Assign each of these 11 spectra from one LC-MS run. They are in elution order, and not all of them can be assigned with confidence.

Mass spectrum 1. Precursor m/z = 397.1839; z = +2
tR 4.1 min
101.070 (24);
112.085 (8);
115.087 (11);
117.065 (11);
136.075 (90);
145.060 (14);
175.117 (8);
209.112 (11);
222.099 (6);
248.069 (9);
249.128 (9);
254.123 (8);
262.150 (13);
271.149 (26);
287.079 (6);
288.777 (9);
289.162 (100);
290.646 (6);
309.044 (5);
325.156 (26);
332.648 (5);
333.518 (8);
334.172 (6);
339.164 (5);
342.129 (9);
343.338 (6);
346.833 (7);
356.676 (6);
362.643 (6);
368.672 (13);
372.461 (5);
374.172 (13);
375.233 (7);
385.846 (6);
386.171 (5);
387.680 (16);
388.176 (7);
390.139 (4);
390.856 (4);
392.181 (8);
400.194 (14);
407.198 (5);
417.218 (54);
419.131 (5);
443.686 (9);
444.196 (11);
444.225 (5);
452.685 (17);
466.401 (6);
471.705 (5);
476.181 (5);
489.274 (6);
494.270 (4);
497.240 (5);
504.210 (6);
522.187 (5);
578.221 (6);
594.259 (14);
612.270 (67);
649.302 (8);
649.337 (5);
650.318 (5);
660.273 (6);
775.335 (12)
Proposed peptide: GSC[Carbamidomethyl]NLSR - 90%
PTMs: carbamidomethylation on C3; Precursor error: -2.0 ppm
Interpreted peaks: 175.117 is y1; 262.150 is y2; 375.233 is y3; 489.274 is y4; 649.302 is y5; 325.156 is y5 2+; 368.672 is y6 2+; 145.060 is b2; 419.131 is b4; 287.079 is b3-H2O; 117.065 is a2; 388.176 is p-H2O 2+; 112.085 is Imm-R-NH3
Probable second peptide in the scan: NRPEDYQGGR (3+), giving 271.149 is b2; 289.162 is y3; 417.218 is y4; 497.240 is b4; 612.270 is b5; 775.335 is b6

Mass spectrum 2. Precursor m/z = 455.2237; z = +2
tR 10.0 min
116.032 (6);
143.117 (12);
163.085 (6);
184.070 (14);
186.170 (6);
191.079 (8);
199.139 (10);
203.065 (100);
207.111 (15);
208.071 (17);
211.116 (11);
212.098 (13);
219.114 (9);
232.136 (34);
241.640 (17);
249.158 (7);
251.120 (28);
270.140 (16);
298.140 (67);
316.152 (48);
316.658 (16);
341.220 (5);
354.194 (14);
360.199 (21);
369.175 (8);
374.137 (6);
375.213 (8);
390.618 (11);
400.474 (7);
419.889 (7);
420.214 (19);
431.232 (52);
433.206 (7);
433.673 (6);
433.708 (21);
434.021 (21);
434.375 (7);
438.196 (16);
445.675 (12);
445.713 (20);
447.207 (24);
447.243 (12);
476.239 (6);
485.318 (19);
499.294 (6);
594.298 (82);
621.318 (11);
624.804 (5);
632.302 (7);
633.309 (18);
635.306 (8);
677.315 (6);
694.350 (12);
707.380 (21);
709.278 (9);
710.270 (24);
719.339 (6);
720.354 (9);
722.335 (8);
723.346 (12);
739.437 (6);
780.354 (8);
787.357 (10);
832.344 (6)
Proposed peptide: DSLYAQGR - 99%
PTMs: none; Precursor error: -2.6 ppm
Interpreted peaks: 232.136 is y2; 360.199 is y3; 431.232 is y4; 594.298 is y5; 707.380 is y6; 354.194 is y6 2+; 203.065 is b2; 316.152 is b3; 298.140 is b3-H2O

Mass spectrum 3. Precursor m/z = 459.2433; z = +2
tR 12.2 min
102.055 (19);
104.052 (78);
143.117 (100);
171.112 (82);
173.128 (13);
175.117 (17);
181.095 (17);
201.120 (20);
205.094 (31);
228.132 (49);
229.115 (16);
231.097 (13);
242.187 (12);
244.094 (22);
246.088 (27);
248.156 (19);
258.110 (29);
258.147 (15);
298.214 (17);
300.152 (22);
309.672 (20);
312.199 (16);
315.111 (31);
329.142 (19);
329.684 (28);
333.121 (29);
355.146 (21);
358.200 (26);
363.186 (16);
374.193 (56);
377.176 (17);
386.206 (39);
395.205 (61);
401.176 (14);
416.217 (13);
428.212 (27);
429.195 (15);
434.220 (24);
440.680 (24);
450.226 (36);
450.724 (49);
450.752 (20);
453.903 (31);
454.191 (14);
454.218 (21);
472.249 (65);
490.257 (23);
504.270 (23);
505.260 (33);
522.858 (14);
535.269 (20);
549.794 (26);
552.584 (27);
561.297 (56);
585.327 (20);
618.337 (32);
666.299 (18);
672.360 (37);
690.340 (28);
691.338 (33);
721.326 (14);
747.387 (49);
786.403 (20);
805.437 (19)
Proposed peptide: VAKNQSDR - 70%
Interpreted peaks: 175.117 is y1; 377.176 is y3; 747.387 is y6; 374.193 is y6 2+; 171.112 is b2; 363.186 is b7-H2O 2+; 143.117 is a2; 450.724 is p-NH3 2+

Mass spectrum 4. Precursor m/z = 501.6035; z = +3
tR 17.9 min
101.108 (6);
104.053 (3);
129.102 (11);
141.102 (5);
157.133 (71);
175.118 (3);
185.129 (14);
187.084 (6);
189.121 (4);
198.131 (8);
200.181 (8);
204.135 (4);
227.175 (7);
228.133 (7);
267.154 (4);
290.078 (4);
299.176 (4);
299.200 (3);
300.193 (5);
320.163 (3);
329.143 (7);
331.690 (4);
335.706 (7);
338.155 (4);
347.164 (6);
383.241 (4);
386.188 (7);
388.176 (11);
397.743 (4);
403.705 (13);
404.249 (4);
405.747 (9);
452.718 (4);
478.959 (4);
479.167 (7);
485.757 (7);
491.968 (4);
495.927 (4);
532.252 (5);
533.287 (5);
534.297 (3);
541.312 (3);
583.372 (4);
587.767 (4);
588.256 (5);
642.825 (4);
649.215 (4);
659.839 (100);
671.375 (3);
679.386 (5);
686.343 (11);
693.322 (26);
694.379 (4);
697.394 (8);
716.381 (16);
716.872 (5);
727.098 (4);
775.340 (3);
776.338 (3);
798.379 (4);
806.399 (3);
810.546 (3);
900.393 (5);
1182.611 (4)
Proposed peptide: ALGRPTTLC[Carbamidomethyl]ETVGK - 99%
PTMs: carbamidomethylation on C9; Precursor error: -2.4 ppm
Interpreted peaks: 204.135 is y2; 404.249 is y4; 533.287 is y5; 267.154 is y5 2+; 693.322 is y6; 347.164 is y6 2+; 806.399 is y7; 403.705 is y7 2+; 659.839 is y12 2+; 716.381 is y13 2+; 185.129 is b2; 697.394 is b7; 405.747 is b8 2+; 485.757 is b9 2+; 129.102 is y1-H2O; 338.155 is y6-H2O 2+; 679.386 is b7-H2O; 157.133 is a2; 495.927 is p-NH3 3+; 290.078 is internal C[Carbamidomethyl]E; 101.108 is Imm-K

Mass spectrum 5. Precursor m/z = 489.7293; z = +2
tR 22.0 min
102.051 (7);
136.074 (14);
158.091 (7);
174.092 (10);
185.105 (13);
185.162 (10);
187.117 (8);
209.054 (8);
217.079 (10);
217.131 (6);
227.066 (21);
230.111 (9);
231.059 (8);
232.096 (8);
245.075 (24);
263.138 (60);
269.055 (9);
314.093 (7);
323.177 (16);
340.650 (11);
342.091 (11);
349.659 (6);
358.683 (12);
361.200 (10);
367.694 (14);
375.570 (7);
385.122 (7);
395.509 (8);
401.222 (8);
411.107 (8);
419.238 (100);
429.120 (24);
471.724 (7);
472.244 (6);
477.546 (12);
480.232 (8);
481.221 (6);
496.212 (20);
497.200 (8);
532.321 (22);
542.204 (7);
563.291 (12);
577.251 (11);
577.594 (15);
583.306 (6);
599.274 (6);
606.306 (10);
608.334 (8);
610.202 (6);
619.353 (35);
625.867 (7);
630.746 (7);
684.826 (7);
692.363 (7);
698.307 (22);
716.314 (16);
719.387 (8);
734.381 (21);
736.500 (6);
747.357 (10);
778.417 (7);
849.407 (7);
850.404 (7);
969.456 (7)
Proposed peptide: EDQKM[Oxidation]SPK - 70%
Interpreted peaks: 734.381 is y6; 367.694 is y6 2+; 849.407 is y7; 245.075 is b2; 227.066 is b2-H2O; 217.079 is a2; 481.221 is p-NH3 2+

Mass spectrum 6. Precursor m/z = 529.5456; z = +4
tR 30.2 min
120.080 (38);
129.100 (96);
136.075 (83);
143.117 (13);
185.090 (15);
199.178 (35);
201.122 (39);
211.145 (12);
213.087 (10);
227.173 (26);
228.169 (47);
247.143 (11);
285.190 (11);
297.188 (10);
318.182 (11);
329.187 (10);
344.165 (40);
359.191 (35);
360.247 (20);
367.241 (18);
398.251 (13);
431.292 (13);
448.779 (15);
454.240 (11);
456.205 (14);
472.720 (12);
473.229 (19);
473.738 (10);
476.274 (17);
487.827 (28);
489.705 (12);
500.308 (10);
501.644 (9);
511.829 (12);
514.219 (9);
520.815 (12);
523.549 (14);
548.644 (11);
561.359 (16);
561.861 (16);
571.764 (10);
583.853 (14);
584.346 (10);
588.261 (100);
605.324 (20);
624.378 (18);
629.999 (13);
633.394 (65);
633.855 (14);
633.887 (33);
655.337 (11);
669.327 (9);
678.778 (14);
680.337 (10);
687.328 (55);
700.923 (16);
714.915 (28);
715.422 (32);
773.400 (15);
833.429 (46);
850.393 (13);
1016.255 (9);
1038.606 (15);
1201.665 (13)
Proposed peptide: VKPIRPIGIFSGYVDNPDK - 99%
PTMs: none; Precursor error: +0.4 ppm
Interpreted peaks: 359.191 is y3; 473.229 is y4; 588.261 is y5; 687.328 is y6; 344.165 is y6 2+; 850.393 is y7; 629.999 is y17 3+; 228.169 is b2; 431.292 is b8 2+; 487.827 is b9 2+; 561.359 is b10 2+; 633.394 is b12 2+; 714.915 is b13 2+; 129.100 is y1-H2O; 456.205 is y4-NH3; 669.327 is y6-H2O; 211.145 is b2-NH3; 624.378 is b12-H2O 2+; 185.090 is internal PD-CO; 213.087 is internal PD; 318.182 is internal GIF; 367.241 is internal PIR; 120.080 is Imm-F; 136.075 is Imm-Y; 561.861 is b10 2+ iso1; 715.422 is b13 2+ iso1

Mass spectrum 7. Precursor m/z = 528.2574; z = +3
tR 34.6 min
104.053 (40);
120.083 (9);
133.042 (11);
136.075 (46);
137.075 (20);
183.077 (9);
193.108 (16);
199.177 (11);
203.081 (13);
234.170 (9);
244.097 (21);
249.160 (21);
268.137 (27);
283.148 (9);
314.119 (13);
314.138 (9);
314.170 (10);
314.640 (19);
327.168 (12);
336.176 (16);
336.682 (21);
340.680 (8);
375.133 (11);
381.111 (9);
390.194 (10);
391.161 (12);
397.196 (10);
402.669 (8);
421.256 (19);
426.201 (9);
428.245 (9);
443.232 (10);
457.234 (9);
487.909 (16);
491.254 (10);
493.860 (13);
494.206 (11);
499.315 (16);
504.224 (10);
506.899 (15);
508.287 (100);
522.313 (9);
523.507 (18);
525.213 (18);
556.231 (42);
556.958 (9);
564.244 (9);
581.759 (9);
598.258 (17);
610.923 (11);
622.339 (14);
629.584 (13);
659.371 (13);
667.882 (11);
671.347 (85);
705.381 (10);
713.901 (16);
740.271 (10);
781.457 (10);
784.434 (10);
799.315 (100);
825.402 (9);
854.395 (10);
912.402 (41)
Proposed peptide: HMGVMAGDIYSVFR - 90%
PTMs: none; Precursor error: +4.5 ppm
Interpreted peaks: 421.256 is y3; 508.287 is y4; 671.347 is y5; 336.176 is y5 2+; 784.434 is y6; 556.231 is b5; 314.138 is b6 2+; 799.315 is b8; 912.402 is b9; 581.759 is b11 2+; 491.254 is y4-NH3; 327.168 is y5-H2O 2+; 391.161 is b8-H2O 2+; 375.133 is internal MAGD; 104.053 is Imm-M; 120.083 is Imm-F; 136.075 is Imm-Y

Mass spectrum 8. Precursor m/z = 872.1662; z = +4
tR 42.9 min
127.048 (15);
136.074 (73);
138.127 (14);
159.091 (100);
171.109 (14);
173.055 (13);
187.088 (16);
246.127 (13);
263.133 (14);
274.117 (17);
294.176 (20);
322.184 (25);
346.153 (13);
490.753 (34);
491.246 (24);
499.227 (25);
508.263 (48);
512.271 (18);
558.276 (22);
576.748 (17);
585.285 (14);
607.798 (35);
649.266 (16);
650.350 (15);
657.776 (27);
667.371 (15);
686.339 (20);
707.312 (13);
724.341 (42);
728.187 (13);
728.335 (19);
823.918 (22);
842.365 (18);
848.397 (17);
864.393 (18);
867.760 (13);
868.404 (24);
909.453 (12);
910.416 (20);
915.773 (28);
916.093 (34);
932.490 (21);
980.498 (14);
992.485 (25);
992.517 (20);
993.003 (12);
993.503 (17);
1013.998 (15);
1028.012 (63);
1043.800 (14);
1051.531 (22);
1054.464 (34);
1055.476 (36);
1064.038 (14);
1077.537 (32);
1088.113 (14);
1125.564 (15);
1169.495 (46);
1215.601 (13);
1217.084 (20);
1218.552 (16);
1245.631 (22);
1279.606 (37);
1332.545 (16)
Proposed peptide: GVTAC[Carbamidomethyl]HVALAAYLC[Carbamidomethyl]GKPDVAVYDGSWSEWFR - 99%
PTMs: carbamidomethylation on C5 and carbamidomethylation on C14; Precursor error: +0.7 ppm
Interpreted peaks: 322.184 is y2; 508.263 is y3; 724.341 is y5; 910.416 is y6; 499.227 is y7 2+; 1054.464 is y8; 1169.495 is y9; 1332.545 is y10; 909.453 is b9; 980.498 is b10; 490.753 is b10 2+; 1051.531 is b11; 607.798 is b12 2+; 558.276 is b16 3+; 992.485 is b19 2+; 1028.012 is b20 2+; 1077.537 is b21 2+; 1055.476 is b29 3+; 246.127 is y3-NH3 2+; 707.312 is y5-NH3; 657.776 is y10-H2O 2+; 1279.606 is b25-H2O 2+; 173.055 is internal DG; 274.117 is internal SW; 346.153 is internal C[Carbamidomethyl]GK; 136.074 is Imm-Y; 159.091 is Imm-W

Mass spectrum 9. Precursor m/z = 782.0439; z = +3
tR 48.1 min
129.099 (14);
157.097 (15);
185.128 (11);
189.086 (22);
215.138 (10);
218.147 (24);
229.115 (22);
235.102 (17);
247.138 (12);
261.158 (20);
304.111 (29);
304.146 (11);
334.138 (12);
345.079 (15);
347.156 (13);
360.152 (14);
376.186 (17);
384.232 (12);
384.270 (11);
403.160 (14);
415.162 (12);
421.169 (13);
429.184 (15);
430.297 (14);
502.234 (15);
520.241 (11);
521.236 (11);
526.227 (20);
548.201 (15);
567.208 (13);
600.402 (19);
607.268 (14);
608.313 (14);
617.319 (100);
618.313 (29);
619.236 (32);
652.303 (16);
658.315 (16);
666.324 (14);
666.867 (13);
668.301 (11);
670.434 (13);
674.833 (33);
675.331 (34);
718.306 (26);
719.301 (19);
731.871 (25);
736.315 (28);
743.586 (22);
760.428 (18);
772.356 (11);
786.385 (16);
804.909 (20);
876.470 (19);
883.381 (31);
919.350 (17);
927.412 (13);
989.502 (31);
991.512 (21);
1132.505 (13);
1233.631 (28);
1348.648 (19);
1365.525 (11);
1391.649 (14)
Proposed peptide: ESSFDAVFLDPFDNC[Carbamidomethyl]GLIVAK - 99%
PTMs: carbamidomethylation on C15; Precursor error: +0.2 ppm
Interpreted peaks: 218.147 is y2; 430.297 is y4; 600.402 is y6; 760.428 is y7; 989.502 is y9; 1233.631 is y11; 617.319 is y11 2+; 1348.648 is y12; 674.833 is y12 2+; 804.909 is y14 2+; 304.111 is b3; 736.315 is b7; 883.381 is b8; 608.313 is y11-H2O 2+; 666.324 is y12-NH3 2+; 548.201 is b5-H2O; 619.236 is b6-H2O; 718.306 is b7-H2O; 189.086 is a2; 229.115 is internal LD; 261.158 is internal FL; 334.138 is internal FDA; 360.152 is internal DPF; 376.186 is internal FLD; 421.169 is internal SFDA; 675.331 is y12 2+ iso1

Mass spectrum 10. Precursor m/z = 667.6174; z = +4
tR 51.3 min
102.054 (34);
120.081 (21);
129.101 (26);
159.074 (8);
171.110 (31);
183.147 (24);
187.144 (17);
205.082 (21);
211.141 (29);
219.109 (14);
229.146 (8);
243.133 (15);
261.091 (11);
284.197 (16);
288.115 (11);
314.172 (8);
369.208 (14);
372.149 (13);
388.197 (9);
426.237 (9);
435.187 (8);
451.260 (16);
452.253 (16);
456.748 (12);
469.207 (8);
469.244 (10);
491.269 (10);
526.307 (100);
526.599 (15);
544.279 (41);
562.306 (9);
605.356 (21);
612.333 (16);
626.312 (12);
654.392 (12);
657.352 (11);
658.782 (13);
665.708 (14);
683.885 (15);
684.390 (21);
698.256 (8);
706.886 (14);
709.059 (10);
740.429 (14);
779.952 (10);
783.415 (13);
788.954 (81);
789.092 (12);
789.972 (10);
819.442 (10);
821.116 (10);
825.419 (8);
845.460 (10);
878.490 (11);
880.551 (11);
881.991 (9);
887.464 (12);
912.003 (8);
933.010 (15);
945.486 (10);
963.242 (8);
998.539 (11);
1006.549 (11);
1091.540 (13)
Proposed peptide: VALEMLFTGEPISAQEALLHGLLSK - 90%
PTMs: none; Precursor error: +1.9 ppm
Interpreted peaks: 654.392 is y6; 880.551 is y8; 683.885 is y13 2+; 740.429 is y14 2+; 788.954 is y15 2+; 526.307 is y15 3+; 881.991 is y17 2+; 171.110 is b2; 284.197 is b3; 544.279 is b5; 657.352 is b6; 1091.540 is b10; 129.101 is y1-H2O; 779.952 is y15-H2O 2+; 887.464 is b8-H2O; 314.172 is internal ALE; 435.187 is internal FTGE; 626.312 is internal PISAQE; 102.054 is Imm-E; 120.081 is Imm-F; 684.390 is y13 2+ iso1

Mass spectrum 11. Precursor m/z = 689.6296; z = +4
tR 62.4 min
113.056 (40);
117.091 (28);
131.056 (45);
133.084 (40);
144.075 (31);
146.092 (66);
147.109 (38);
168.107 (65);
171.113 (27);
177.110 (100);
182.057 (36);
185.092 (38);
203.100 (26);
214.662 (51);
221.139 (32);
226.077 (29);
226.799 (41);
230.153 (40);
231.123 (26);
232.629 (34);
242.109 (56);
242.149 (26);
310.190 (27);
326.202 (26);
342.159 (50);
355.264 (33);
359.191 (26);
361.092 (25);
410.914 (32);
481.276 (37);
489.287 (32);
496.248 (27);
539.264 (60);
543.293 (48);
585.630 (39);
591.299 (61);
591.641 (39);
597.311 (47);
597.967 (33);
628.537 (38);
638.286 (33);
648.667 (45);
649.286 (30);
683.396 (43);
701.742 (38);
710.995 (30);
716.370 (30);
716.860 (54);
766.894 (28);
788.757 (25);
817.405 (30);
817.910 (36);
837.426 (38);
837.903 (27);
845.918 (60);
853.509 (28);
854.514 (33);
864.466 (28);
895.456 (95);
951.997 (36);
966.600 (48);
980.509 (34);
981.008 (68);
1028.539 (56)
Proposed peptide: GALGSIALLGLVGTTVC[Carbamidomethyl]SAFQHLGWVK - 90%
PTMs: carbamidomethylation on C17; Precursor error: +0.1 ppm
Interpreted peaks: 489.287 is y4; 543.293 is y9 2+; 716.370 is y12 2+; 766.894 is y13 2+; 817.405 is y14 2+; 845.918 is y15 2+; 895.456 is y16 2+; 597.311 is y16 3+; 951.997 is y17 2+; 980.509 is y18 2+; 242.149 is b3; 683.396 is b8; 853.509 is b10; 966.600 is b11; 1028.539 is y19-NH3 2+; 481.276 is b6-H2O; 359.191 is internal VGTT; 817.910 is y14 2+ iso1; 981.008 is y18 2+ iso1

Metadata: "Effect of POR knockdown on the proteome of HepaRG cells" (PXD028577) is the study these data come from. Species of origin: Homo sapiens. Recorded for this sample: strain: HepaRG; material: differentiated HepaRG cells; genotype: vector control. Digested with trypsin. Instrument = 6550 iFunnel Q-TOF LC/MS.